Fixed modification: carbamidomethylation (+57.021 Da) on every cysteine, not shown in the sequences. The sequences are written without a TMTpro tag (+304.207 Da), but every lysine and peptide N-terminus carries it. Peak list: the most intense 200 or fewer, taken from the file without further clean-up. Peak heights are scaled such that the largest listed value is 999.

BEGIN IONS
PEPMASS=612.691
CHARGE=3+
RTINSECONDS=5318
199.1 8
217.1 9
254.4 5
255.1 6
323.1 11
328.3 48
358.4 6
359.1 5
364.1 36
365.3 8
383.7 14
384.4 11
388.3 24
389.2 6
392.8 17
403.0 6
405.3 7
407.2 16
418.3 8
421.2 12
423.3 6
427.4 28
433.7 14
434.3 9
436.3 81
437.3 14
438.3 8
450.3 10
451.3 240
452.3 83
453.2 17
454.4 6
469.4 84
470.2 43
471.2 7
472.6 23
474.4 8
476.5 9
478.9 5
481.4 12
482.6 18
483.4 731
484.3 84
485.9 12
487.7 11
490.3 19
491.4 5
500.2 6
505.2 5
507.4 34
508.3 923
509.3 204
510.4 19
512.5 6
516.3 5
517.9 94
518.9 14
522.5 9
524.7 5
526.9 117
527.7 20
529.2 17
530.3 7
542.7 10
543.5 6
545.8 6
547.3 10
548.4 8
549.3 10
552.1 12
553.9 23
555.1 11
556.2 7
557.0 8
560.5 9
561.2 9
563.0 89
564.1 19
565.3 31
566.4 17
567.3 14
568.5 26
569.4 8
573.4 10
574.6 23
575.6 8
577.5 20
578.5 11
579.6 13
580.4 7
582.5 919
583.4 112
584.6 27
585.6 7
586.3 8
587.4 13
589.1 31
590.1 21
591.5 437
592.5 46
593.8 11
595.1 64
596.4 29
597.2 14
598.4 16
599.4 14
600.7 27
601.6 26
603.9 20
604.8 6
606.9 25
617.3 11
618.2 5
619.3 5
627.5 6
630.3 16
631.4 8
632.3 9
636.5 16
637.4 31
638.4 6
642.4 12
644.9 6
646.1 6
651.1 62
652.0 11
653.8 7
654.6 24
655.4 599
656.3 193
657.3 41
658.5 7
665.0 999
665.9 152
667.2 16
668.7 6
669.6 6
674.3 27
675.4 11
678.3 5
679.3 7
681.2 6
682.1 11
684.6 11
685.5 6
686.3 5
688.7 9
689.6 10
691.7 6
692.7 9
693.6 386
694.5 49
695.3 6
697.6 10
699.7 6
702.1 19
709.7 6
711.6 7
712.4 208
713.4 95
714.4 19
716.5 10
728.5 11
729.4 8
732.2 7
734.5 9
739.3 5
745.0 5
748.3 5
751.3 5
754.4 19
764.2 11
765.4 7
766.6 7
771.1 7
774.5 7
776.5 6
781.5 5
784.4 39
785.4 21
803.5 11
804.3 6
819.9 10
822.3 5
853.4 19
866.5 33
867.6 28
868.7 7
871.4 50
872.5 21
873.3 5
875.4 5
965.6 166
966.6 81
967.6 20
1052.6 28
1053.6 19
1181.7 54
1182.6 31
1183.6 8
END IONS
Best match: IFFPGVSEFGK
Est. probability: 0.99
Modified residues: only the fixed ones; Theoretical neutral mass: 1835.0479 Da; Matched intensity: 73%; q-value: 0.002; From protein: Cholinesterase (BCHE, P06276); Order not shown by the fragments: I1-F2, P4-G5
Peak assignments: 451.3 y1, 508.3 y2, 655.4 y3, 328.3 y3++, 784.4 y4, 871.4 y5, 436.3 y5++, 563.0 y8++, 565.3 b2, 712.4 b3, 866.5 b5, 965.6 b6, 483.4 b6++, 1052.6 b7, 526.9 b7++, 1181.7 b8, 591.5 b8++, 665.0 b9++, 693.6 b10++, 637.4 y3-H2O, 517.9 b7-H2O++, 582.5 b8-H2O++, 452.3 y1 M+1, 509.3 y2 M+1, 638.4 y3-H2O M+1, 656.3 y3 M+1, 713.4 b3 M+1, 785.4 y4 M+1, 872.5 y5 M+1, 966.6 b6 M+1, 1053.6 b7 M+1, 1182.6 b8 M+1

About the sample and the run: Organism: Homo sapiens. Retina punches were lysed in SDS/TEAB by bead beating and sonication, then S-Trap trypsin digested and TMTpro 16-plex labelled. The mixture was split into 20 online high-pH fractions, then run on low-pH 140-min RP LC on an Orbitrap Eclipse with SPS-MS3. Digestion protease: trypsin. Acquisition details: instrument Orbitrap Eclipse, fragmentation CID. Fragment m/z values are accurate only to about 0.5.